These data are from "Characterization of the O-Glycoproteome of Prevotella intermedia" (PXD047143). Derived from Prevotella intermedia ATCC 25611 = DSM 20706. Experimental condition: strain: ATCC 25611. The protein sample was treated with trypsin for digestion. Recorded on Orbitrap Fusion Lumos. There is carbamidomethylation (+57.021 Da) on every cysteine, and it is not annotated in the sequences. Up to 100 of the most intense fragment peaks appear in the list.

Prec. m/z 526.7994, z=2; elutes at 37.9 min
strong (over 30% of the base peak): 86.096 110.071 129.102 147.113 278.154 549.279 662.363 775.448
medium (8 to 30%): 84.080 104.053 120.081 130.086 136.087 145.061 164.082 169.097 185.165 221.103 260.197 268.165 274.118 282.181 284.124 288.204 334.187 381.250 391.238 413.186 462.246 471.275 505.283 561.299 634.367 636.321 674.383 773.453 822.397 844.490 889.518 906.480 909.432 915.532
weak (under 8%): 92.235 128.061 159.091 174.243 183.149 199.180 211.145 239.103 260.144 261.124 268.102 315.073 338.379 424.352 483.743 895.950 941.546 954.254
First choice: [+26.0157]-HGITNLLMK, probability 0.85 / none of these, probability 0.15
Modifications: an acetaldehyde adduct on the N-terminus; Precursor mass error: -0.6 ppm; Explained intensity: 58%; Backbone bonds with an ion: 7 of 8; Measured neutral mass: 1051.584 Da; Order taken from the database: T4-N5
Ions assigned: {"immonium K-NH3": 84.080, "immonium L/I": 86.096, "immonium M": 104.053, "immonium H": 110.071, "y_1-H2O": 129.102, "y_1-NH3": 130.086, "a_1": 136.087, "y_1": 147.113, "b_1": 164.082, "b_2": 221.103, "y_2-H2O": 260.144, "y_2-NH3": 261.124, "y_2": 278.154, "b_3": 334.187, "y_3": 391.238, "b_5": 549.279, "a_6": 634.367, "b_6": 662.363, "b_7": 775.448, "y_8": 889.518, "b_8": 906.480}